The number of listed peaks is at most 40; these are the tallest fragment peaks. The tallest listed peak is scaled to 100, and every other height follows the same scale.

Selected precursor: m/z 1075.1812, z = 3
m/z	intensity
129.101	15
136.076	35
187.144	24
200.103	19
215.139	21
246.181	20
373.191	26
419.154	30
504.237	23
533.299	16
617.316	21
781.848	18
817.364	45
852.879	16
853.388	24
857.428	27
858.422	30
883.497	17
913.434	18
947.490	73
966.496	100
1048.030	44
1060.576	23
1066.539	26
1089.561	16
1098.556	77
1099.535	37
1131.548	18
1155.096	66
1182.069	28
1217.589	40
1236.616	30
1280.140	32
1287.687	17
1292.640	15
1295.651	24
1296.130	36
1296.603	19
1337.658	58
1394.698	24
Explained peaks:
| m/z | ion |
|---|---|
| 246.18 | y2 |
| 533.30 | y5 |
| 966.50 | y18 2+ |
| 1048.03 | y19 2+ |
| 1098.56 | y20 2+ |
| 1155.10 | y21 2+ |
| 1236.62 | y22 2+ |
| 1280.14 | y23 2+ |
| 1337.66 | y24 2+ |
| 129.10 | y1-H2O |
| 857.43 | y8-H2O |
| 858.42 | y8-NH3 |
| 1089.56 | y20-H2O 2+ |
| 419.15 | b4-H2O |
| 187.14 | int(IT-CO) |
| 200.10 | int(QA) |
| 215.14 | int(IT) |
| 136.08 | imm. Y |
Interpretation: EGYSIDSYITYPTAGIFRDQAQVDATDVK
Certainty: probable
Modifications: none; Calculated monoisotopic mass: 3222.5357 Da; Explained intensity: 53%; Backbone bonds with an ion: 9 of 28; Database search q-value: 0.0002; Source protein: TonB-dependent receptor plug (Celly_1794, F0RBY3); Location: 831-859; Organism: Cellulophaga lytica; Measured neutral mass: 3222.522 Da; Residues whose order the peaks leave open: E1-I5, P12-D24, A25-D27, V28-K29

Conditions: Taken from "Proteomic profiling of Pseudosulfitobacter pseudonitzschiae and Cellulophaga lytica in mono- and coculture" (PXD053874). The study covers Cellulophaga lytica and Pseudosulfitobacter pseudonitzschiae. Experimental condition: material: cells from agar colonies; medium: RMAR agar (1.2% agar). The enzyme used for digestion was trypsin. The measurements used Orbitrap Exploris 480 as the mass spectrometer and HCD for fragmentation.